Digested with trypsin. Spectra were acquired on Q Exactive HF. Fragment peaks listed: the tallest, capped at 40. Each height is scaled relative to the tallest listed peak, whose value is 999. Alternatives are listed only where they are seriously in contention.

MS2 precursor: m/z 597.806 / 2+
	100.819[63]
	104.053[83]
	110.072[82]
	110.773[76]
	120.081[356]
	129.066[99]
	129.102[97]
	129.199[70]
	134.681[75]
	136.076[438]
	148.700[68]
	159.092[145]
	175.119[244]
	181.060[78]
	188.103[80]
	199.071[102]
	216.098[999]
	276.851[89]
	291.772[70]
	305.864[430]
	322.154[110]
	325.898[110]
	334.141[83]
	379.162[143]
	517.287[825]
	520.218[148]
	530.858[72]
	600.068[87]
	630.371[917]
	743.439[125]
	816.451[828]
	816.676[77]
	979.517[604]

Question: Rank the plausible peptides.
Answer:
1. NTYLWRGER [good, 90%]

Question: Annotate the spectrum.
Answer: {"175.119": "y(1)", "517.287": "y(4)", "816.451": "y(6)", "979.517": "y(7)", "216.098": "b(2)", "379.162": "b(3)", "199.071": "b(2)-NH3", "188.103": "a(2)", "136.076": "Imm-Y", "159.092": "Imm-W"}

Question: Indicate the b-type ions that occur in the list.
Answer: b2 and b3.

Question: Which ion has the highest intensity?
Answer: Ion: b(2). m/z: 216.098. Corresponds to the first 2 residues (NT), charge 1+.

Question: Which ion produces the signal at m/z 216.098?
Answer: m/z 216.098, ion b(2), the first 2 residues (NT), charge 1+.